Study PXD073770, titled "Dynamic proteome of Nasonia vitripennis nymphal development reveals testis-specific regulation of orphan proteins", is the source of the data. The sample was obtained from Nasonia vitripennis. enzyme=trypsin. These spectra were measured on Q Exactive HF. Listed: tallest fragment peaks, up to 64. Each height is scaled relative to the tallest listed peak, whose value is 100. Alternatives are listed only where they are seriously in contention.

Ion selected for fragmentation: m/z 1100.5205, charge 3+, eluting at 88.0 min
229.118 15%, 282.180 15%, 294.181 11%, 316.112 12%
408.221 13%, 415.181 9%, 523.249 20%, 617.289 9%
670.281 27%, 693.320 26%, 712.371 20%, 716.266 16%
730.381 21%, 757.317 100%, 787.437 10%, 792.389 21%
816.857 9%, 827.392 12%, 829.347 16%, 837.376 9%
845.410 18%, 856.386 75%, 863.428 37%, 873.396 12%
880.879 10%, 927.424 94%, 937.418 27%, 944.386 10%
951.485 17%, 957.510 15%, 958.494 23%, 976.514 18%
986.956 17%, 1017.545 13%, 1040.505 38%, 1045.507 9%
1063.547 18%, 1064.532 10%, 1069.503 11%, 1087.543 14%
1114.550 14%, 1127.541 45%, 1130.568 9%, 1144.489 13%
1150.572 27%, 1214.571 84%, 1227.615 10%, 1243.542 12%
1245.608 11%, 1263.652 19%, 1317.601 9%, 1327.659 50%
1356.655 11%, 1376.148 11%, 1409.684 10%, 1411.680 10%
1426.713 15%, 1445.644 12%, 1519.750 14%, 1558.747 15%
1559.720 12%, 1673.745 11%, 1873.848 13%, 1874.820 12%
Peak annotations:
y2 +FK 294.18
y3 +N 408.22
y4 +D 523.25
y5 +M(ox) 670.28
y6 +S 757.32
y7 +V 856.39
y8 +A 927.42
y9 +L 1040.51
y10 +S 1127.54
y11 +S 1214.57
y12 +L 1327.66
y13 +V 1426.71
b5 617.29
b6 +I 730.38
b7 +D 845.41
b8 +L 958.49
b9 +E 1087.54
b11 +DD 1317.60
b12 +Q 1445.64
b13 +I 1558.75
b14 +D 1673.75
b14++ 837.38
b16 +AE 1873.85
b16++ 937.42
b17++ +V 986.96
y6-CH4SO 693.32
y7-CH4SO 792.39
y8-CH4SO 863.43
y9-CH4SO 976.51
y10-CH4SO 1063.55
y11-CH4SO 1150.57
y12-CH4SO 1263.65
y13-NH3 1409.68
b6-H2O 712.37
b7-H2O 827.39
b9-H2O 1069.50
DL internal 229.12
DAE internal 316.11
DAEV internal 415.18
Top hit: EKMDLIDLEDDQIDAEVLSSLAVSM(ox)DNFK
Confidence in the match: very strong
PTMs: oxidation on M25 | Explained intensity: 77% | Protein: vesicle-fusing ATPase (A0A7M7G6V3) | Location: 423-451 | Protein's organism: Nasonia vitripennis | Neutral mass: 3298.540 Da | Order not shown by the fragments: E1-L5, A15-E16, F28-K29